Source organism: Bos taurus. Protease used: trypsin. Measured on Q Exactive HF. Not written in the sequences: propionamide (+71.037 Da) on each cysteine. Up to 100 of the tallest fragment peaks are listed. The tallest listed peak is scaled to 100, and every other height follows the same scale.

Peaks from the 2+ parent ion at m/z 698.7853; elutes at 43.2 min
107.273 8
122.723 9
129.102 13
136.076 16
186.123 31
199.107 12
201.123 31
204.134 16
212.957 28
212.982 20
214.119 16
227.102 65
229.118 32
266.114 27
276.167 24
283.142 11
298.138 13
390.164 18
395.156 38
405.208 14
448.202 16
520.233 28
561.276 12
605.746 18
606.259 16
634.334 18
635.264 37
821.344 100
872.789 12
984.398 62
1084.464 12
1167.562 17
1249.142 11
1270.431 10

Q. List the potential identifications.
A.
1. EGPEYWDDETR (99%)

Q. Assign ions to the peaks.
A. 821.34 (y6), 227.10 (int. PE), 984.40 (y7), 395.16 (b4-H2O), 635.26 (y5), 520.23 (y4), 266.11 (b3-H2O), 276.17 (y2), 390.16 (int. PEY), 605.75 (y9++), 136.08 (immonium Y), 405.21 (y3), 199.11 (int. PE-CO)

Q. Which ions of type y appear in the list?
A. y2, y3, y4, y5, y6, y7 and y9.

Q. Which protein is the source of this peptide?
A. MHC class I antigen (A0A7U1GHM3), residues 76 to 86; the same sequence is also encoded elsewhere (other genes: 4).

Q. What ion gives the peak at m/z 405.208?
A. The ion y3 gives the peak at m/z 405.208; it corresponds to the last 3 residues (ETR), charge 1+.